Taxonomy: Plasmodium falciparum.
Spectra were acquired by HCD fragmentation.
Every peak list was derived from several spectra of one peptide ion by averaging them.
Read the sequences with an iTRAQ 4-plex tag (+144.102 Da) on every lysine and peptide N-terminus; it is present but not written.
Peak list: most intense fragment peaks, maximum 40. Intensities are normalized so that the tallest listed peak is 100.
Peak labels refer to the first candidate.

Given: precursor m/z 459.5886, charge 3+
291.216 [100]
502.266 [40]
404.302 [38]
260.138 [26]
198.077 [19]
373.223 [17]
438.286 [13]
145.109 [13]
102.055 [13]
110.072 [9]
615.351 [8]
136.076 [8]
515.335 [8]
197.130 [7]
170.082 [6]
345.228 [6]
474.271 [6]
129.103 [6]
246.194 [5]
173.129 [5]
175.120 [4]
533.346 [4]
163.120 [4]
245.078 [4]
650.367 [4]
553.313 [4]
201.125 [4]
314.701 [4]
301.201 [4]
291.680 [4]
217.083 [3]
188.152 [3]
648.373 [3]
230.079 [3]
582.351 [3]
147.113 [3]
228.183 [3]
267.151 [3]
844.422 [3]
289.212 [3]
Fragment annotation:
291.216	y1
404.302	y2
533.346	y3
648.373	y4
260.138	b1
373.223	b2
502.266	b3
615.351	b4
844.422	b6
515.335	y3-H2O
345.228	a2
474.271	a3
217.083	internal-DE-CO
230.079	internal-ND
245.078	internal-DE
102.055	immonium E
145.109	tag ion
Top hit: DIELNDEIK 99%
Monoisotopic mass: 1375.7438 Da; Explained intensity: 69%; Cleavages seen: 8 of 8; From protein: Ubiquitin carboxyl-terminal hydrolase UCH54 (UCH54, Q8IIJ6); Position in protein: 158-166